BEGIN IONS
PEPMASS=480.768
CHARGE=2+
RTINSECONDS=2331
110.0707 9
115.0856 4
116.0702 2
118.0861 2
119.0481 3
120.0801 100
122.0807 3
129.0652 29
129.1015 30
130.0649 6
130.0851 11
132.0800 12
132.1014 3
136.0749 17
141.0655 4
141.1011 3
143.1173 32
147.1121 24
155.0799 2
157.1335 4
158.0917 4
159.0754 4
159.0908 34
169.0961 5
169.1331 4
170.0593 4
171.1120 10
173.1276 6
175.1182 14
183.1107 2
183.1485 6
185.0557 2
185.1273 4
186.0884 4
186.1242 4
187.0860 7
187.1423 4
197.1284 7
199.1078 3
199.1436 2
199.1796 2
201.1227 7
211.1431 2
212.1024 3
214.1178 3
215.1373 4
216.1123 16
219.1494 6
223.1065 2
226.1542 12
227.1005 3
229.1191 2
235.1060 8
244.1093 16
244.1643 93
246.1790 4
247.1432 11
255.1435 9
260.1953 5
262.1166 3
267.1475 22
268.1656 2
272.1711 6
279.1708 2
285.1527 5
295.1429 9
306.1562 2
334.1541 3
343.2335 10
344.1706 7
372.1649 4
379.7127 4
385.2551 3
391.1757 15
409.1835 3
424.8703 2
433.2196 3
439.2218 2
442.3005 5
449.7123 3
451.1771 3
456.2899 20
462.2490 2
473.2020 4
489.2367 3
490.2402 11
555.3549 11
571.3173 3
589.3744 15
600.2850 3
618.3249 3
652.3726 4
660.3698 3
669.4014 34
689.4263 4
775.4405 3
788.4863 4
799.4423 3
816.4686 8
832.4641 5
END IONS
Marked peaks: y1 +K 147.1121; y2 +P 244.1643; y3 +V 343.2335; y4 +V 442.3005; y5 +F 589.3744; y6 +W 775.4405; y7 +G 832.4641; b2 +GA 129.0652; b3 +G 186.0884; b4 +W 372.1649; y1-H2O 129.1015; y1-NH3 130.0851; y2-H2O 226.1542; y6-NH3 2+ 379.7127; b6-H2O 600.2850; a3 158.0917; a4 344.1706; internal GWF 391.1757; internal WFV 433.2196; internal GWFV 490.2402; imm(F) 120.0801; imm(W) 159.0908
Sequence: GAGWFVVPK [firm]
Modifications: none
Monoisotopic mass: 959.5229 Da
Share of listed intensity explained: 47%
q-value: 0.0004
Precursor neutral mass: 959.521 Da

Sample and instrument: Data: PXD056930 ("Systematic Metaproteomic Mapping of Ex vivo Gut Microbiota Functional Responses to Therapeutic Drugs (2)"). Experimental condition: organism: human gut metagenome; material: feces (ex vivo cultured gut microbiota). Proteins were cut into peptides with trypsin. Fragmentation was carried out by HCD, with Orbitrap Exploris 480 as the instrument.